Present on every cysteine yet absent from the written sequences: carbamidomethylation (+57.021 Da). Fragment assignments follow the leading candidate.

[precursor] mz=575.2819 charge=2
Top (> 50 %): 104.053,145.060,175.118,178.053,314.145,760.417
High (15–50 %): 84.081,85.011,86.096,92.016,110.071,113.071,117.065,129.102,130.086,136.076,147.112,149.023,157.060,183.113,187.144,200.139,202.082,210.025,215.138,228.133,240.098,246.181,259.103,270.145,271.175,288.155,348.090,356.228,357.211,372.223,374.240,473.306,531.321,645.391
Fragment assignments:
147.11  y1
246.18  y2
374.24  y3
473.31  y4
645.39  y6
760.42  y7
145.06  b2
202.08  b3
259.10  b4
129.10  y1-H2O
130.09  y1-NH3
356.23  y3-H2O
357.21  y3-NH3
117.07  a2
84.08  immonium K-NH3
104.05  immonium M
Rank 1: SGGGMDATVQVK
Confidence: 0.99
Chemical formula: C46H80N14O18S
Monoisotopic mass: 1148.5496 Da
Precursor error: -0.3 ppm
From protein: Testis-expressed protein 101 (Tex101, Q9JMI7)
Location: 173-184
Organism: Mus musculus
Precursor neutral mass: 1148.549 Da

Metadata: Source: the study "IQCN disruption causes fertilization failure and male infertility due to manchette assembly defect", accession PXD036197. The sample was prepared from Mus musculus. Experimental condition: strain: C57BL/6J; material: testis; time: 8 weeks of age; extract: calmodulin immunoprecipitation eluate. Digestion enzyme: trypsin. Analysis was carried out on Q Exactive HF. Fragments with a clear isotope pattern were recalculated as singly charged ions.